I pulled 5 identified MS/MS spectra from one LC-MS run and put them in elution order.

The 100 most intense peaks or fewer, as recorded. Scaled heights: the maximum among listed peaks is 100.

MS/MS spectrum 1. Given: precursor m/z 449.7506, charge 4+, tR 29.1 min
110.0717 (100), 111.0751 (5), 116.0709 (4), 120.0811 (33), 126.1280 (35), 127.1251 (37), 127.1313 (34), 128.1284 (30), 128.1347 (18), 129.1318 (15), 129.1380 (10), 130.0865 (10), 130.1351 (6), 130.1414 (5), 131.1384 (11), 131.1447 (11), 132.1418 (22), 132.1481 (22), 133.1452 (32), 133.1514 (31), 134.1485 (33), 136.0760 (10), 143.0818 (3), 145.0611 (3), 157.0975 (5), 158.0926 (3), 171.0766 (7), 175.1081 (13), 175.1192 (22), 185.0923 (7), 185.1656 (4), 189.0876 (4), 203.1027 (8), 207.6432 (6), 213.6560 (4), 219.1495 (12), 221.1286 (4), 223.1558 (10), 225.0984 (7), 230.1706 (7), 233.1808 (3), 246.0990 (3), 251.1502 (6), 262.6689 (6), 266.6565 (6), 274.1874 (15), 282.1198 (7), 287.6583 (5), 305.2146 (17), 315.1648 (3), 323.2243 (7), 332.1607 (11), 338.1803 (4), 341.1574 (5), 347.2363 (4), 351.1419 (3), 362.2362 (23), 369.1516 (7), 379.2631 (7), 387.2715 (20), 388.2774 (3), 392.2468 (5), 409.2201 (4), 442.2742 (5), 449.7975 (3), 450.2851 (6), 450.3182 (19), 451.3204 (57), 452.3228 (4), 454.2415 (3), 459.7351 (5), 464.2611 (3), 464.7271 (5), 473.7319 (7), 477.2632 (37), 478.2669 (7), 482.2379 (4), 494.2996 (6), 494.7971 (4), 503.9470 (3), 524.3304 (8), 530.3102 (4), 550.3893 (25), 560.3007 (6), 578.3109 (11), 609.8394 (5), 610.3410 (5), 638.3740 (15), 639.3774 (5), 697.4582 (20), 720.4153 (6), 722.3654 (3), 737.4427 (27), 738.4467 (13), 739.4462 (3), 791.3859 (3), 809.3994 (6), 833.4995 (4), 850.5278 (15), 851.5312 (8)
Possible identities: {"[TMTpro]-GN[Deamidated]TSGSHIVNHLVR": 0.99}
Fragment matches: 110.0717 [imm(H)], 111.0751 [imm(H) isotope], 126.1280 [reporter], 127.1251 [reporter], 127.1313 [reporter], 128.1284 [reporter], 128.1347 [reporter], 129.1318 [reporter], 129.1380 [reporter], 130.1351 [reporter], 130.1414 [reporter], 131.1384 [reporter], 131.1447 [reporter], 132.1418 [reporter], 132.1481 [reporter], 133.1452 [reporter], 133.1514 [reporter], 134.1485 [reporter], 145.0611 [int SG], 158.0926 [y1-NH3], 171.0766 [int TS-H2O], 175.1192 [y1], 189.0876 [int TS], 223.1558 [int HI-CO], 225.0984 [int SH], 251.1502 [int HI], 262.6689 [y4++], 274.1874 [y2], 282.1198 [int GSH], 305.2146 [tag ion], 338.1803 [int SHI], 362.2362 [b1], 369.1516 [int SGSH], 387.2715 [y3], 388.2774 [y3 isotope], 464.2611 [int HIVN], 464.7271 [b7-H2O++], 473.7319 [b7++], 477.2632 [b2], 478.2669 [b2 isotope], 494.2996 [y8++], 494.7971 [y8++ isotope], 524.3304 [y4], 560.3007 [b3-H2O], 578.3109 [b3], 609.8394 [y11++], 610.3410 [y11++ isotope], 638.3740 [y5], 639.3774 [y5 isotope], 720.4153 [y6-NH3], 722.3654 [b5], 737.4427 [y6], 738.4467 [y6 isotope], 739.4462 [y6 2nd isotope], 791.3859 [b6-H2O], 809.3994 [b6], 833.4995 [y7-NH3], 850.5278 [y7], 851.5312 [y7 isotope]

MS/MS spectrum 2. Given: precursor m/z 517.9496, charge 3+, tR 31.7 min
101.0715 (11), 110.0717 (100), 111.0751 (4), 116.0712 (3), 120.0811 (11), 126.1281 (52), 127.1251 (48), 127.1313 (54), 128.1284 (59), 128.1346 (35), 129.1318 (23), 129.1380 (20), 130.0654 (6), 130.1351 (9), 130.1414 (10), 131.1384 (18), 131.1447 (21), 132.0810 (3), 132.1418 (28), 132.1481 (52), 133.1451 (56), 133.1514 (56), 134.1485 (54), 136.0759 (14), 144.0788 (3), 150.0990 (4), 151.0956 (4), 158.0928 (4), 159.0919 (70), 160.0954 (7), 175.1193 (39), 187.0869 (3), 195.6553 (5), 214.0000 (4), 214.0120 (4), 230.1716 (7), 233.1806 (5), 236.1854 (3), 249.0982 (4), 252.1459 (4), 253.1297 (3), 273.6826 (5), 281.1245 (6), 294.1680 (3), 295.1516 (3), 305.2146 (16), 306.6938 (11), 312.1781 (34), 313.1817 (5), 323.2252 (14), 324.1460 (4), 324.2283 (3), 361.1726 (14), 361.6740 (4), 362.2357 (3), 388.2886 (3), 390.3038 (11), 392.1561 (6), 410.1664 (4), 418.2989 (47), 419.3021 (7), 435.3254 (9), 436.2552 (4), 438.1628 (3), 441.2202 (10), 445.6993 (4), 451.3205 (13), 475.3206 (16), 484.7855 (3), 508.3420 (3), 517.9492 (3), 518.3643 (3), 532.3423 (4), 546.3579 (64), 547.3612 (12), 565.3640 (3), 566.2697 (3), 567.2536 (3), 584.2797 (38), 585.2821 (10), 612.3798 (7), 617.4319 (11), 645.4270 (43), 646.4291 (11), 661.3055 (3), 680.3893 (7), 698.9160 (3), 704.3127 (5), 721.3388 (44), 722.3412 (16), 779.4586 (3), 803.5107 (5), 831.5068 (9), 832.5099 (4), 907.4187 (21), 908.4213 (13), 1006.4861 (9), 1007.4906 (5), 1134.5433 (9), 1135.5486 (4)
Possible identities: {"[TMTpro]-IQVWHE[Methyl]EHR": 0.90}
Fragment matches: 101.0715 [imm(Q)], 110.0717 [imm(H)], 111.0751 [imm(H) isotope], 126.1281 [reporter], 127.1251 [reporter], 127.1313 [reporter], 128.1284 [reporter], 128.1346 [reporter], 129.1318 [reporter], 129.1380 [reporter], 130.1351 [reporter], 130.1414 [reporter], 131.1384 [reporter], 131.1447 [reporter], 132.1418 [reporter], 132.1481 [reporter], 133.1451 [reporter], 133.1514 [reporter], 134.1485 [reporter], 158.0928 [y1-NH3], 159.0919 [imm(W)], 160.0954 [imm(W) isotope], 175.1193 [y1], 253.1297 [int HE[Methyl]-CO], 281.1245 [int HE[Methyl]], 294.1680 [y2-H2O], 295.1516 [y2-NH3], 305.2146 [tag ion], 312.1781 [y2], 313.1817 [y2 isotope], 324.1460 [int WH], 361.1726 [y5++], 361.6740 [y5++ isotope], 390.3038 [a1], 392.1561 [int HE[Methyl]E-H2O], 410.1664 [int HE[Methyl]E], 418.2989 [b1], 419.3021 [b1 isotope], 441.2202 [y3], 445.6993 [y6-NH3++], 484.7855 [b5++], 517.9492 [prec+++], 546.3579 [b2], 547.3612 [b2 isotope], 566.2697 [y4-H2O], 567.2536 [y4-NH3], 584.2797 [y4], 585.2821 [y4 isotope], 617.4319 [a3], 645.4270 [b3], 646.4291 [b3 isotope], 704.3127 [y5-NH3], 721.3388 [y5], 722.3412 [y5 isotope], 803.5107 [a4], 831.5068 [b4], 832.5099 [b4 isotope], 907.4187 [y6], 908.4213 [y6 isotope], 1006.4861 [y7], 1007.4906 [y7 isotope], 1134.5433 [y8], 1135.5486 [y8 isotope]

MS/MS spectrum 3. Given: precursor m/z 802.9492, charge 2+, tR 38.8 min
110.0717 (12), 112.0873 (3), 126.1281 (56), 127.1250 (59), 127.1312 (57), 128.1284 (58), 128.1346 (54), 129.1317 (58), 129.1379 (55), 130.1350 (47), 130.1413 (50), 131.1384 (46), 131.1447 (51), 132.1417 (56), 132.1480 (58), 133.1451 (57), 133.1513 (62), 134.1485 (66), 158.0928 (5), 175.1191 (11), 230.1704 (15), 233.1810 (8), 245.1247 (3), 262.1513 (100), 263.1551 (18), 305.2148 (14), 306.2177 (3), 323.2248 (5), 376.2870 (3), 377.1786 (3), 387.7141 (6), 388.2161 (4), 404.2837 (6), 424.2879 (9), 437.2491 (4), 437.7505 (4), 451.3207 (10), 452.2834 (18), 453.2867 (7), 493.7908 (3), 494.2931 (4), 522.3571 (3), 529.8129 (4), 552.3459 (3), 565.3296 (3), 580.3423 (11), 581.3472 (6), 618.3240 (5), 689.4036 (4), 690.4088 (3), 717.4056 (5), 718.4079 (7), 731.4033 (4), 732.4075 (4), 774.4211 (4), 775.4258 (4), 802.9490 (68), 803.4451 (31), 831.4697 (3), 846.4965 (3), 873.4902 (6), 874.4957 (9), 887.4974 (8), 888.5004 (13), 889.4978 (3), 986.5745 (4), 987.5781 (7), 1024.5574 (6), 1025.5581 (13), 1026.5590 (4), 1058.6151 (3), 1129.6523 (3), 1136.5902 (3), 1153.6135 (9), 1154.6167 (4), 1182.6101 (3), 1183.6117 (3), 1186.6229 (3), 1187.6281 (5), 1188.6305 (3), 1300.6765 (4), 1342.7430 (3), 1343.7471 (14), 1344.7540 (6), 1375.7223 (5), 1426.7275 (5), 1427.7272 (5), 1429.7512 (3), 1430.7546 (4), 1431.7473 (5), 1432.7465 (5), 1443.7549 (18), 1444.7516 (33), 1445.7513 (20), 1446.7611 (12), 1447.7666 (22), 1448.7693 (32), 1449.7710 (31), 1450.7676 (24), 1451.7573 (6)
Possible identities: {"[TMTpro]-FQHGVIAAVDSR picked at isotope +1": 0.99}
Fragment matches: 110.0717 [imm(H)], 112.0873 [imm(R-NH3)], 126.1281 [reporter], 127.1250 [reporter], 127.1312 [reporter], 128.1284 [reporter], 128.1346 [reporter], 129.1317 [reporter], 129.1379 [reporter], 130.1350 [reporter], 130.1413 [reporter], 131.1384 [reporter], 131.1447 [reporter], 132.1417 [reporter], 132.1480 [reporter], 133.1451 [reporter], 133.1513 [reporter], 134.1485 [reporter], 158.0928 [y1-NH3], 175.1191 [y1], 245.1247 [y2-NH3], 262.1513 [y2], 263.1551 [y2 isotope], 305.2148 [tag ion], 306.2177 [tag ion isotope], 377.1786 [y3], 424.2879 [a1], 452.2834 [b1], 453.2867 [b1 isotope], 493.7908 [b6++], 494.2931 [b6++ isotope], 552.3459 [a2], 580.3423 [b2], 581.3472 [b2 isotope], 618.3240 [y6], 689.4036 [a3], 690.4088 [a3 isotope], 717.4056 [b3], 718.4079 [b3 isotope], 731.4033 [y7], 732.4075 [y7 isotope], 774.4211 [b4], 775.4258 [b4 isotope], 873.4902 [b5], 874.4957 [b5 isotope], 887.4974 [y9], 888.5004 [y9 isotope], 889.4978 [y9 2nd isotope], 986.5745 [b6], 987.5781 [b6 isotope], 1024.5574 [y10], 1025.5581 [y10 isotope], 1026.5590 [y10 2nd isotope], 1342.7430 [b10], 1343.7471 [b10 isotope], 1344.7540 [b10 2nd isotope]

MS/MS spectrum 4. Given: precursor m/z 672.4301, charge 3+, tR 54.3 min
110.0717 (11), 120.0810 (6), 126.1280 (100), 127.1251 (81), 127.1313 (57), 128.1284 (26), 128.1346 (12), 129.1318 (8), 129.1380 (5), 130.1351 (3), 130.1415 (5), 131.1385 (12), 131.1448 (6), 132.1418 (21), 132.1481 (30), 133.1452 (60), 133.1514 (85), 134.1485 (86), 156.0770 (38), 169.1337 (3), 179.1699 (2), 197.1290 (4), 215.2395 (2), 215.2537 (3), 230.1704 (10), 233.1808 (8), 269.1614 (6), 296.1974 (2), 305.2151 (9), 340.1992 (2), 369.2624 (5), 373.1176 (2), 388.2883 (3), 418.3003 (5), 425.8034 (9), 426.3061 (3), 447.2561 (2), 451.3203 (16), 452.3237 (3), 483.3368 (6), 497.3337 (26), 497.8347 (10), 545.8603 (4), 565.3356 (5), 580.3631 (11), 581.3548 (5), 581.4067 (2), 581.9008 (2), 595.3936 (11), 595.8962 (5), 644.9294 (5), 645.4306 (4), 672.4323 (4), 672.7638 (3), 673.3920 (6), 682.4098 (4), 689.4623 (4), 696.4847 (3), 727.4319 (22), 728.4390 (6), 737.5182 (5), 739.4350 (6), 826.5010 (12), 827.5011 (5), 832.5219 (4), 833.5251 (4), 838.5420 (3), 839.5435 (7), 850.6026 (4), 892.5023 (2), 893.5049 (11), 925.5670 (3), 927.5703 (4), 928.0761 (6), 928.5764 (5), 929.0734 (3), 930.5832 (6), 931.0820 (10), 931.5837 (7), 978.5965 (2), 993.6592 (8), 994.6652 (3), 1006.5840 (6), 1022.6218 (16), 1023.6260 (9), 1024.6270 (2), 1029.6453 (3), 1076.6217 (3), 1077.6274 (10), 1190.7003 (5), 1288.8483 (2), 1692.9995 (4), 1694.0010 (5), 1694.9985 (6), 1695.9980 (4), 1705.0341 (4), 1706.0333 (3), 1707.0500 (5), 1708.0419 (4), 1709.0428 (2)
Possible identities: {"[TMTpro]-K[TMTpro]LE[Methyl]PVVFEK[TMTpro]": 0.90}
Fragment matches: 120.0810 [imm(F)], 126.1280 [reporter], 127.1251 [reporter], 127.1313 [reporter], 128.1284 [reporter], 128.1346 [reporter], 129.1318 [reporter], 129.1380 [reporter], 130.1351 [reporter], 130.1415 [reporter], 131.1385 [reporter], 131.1448 [reporter], 132.1418 [reporter], 132.1481 [reporter], 133.1452 [reporter], 133.1514 [reporter], 134.1485 [reporter], 296.1974 [int PVV], 305.2151 [tag ion], 369.2624 [b1++], 425.8034 [b2++], 426.3061 [b2++ isotope], 451.3203 [y1], 452.3237 [y1 isotope], 497.3337 [b3++], 497.8347 [b3++ isotope], 545.8603 [b4++], 580.3631 [y2], 595.3936 [b5++], 595.8962 [b5++ isotope], 644.9294 [b6++], 645.4306 [b6++ isotope], 672.4323 [prec+++], 672.7638 [prec+++ isotope], 727.4319 [y3], 728.4390 [y3 isotope], 737.5182 [b1], 826.5010 [y4], 827.5011 [y4 isotope], 850.6026 [b2], 925.5670 [y5], 993.6592 [b3], 994.6652 [b3 isotope], 1022.6218 [y6], 1023.6260 [y6 isotope], 1024.6270 [y6 2nd isotope], 1288.8483 [b6]

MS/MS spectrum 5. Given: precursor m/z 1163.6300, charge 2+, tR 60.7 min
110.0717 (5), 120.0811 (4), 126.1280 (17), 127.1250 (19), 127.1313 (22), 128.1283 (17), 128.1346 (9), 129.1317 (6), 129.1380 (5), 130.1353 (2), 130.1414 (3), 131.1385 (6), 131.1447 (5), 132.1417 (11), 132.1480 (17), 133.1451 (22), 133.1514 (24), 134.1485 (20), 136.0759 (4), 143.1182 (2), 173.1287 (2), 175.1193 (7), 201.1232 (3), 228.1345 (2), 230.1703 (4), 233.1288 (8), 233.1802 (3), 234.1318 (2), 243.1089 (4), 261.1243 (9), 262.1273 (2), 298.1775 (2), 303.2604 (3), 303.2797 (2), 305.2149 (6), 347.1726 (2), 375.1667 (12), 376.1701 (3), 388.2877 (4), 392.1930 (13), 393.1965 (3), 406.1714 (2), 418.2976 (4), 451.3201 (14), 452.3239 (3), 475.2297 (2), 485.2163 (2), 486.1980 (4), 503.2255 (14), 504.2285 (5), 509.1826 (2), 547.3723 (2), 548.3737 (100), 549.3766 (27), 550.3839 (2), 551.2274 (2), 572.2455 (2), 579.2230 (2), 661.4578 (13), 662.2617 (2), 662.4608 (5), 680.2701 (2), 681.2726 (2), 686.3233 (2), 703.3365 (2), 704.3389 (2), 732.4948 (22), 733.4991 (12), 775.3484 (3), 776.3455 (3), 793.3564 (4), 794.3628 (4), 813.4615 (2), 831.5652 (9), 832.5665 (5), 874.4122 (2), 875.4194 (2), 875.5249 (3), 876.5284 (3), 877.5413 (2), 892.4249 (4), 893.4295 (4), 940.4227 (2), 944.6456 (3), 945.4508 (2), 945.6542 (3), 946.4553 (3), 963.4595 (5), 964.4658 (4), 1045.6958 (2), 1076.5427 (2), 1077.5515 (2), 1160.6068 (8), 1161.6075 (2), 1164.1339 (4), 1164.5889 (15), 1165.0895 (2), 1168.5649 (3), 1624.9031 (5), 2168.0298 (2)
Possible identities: {"SLPYNQPGTC[Carbamidomethyl]YTLVALPK[TMTpro]": 0.99}
Fragment matches: 126.1280 [reporter], 127.1250 [reporter], 127.1313 [reporter], 128.1283 [reporter], 128.1346 [reporter], 129.1317 [reporter], 129.1380 [reporter], 130.1353 [reporter], 130.1414 [reporter], 131.1385 [reporter], 131.1447 [reporter], 132.1417 [reporter], 132.1480 [reporter], 133.1451 [reporter], 133.1514 [reporter], 134.1485 [reporter], 136.0759 [imm(Y)], 173.1287 [a2], 201.1232 [b2], 233.1288 [int PY-CO], 234.1318 [int PY-CO isotope], 243.1089 [int NQ], 261.1243 [int PY], 262.1273 [int PY isotope], 298.1775 [b3], 305.2149 [tag ion], 375.1667 [int PYN], 376.1701 [int PYN isotope], 406.1714 [int YNQ], 451.3201 [y1], 452.3239 [y1 isotope], 503.2255 [int PYNQ], 504.2285 [int PYNQ isotope], 548.3737 [y2], 549.3766 [y2 isotope], 550.3839 [y2 2nd isotope], 579.2230 [int PGTC[Carbamidomethyl]Y], 661.4578 [y3], 662.4608 [y3 isotope], 680.2701 [int PGTC[Carbamidomethyl]YT], 686.3233 [b6-NH3], 703.3365 [b6], 732.4948 [y4], 733.4991 [y4 isotope], 831.5652 [y5], 832.5665 [y5 isotope], 944.6456 [y6], 1045.6958 [y7]

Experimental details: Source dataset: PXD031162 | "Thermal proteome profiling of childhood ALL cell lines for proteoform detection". Species of origin: Homo sapiens. Cells heated 3 min at 8 temperatures (41–63 °C), freeze-thaw lysis, soluble fraction digested with Lys-C/trypsin, TMTpro 16-plex labeled (two cell lines per set), HiRIEF fractionation (pI 3-10), nanoLC C18 on Q Exactive HF, DDA top5 HCD. Conditions of this sample: material: cells; health: childhood B cell precursor acute lymphoblastic leukemia; extract: soluble protein after heat treatment; fraction: 55. The sample was digested using trypsin. Instrument: Q Exactive HF, HCD.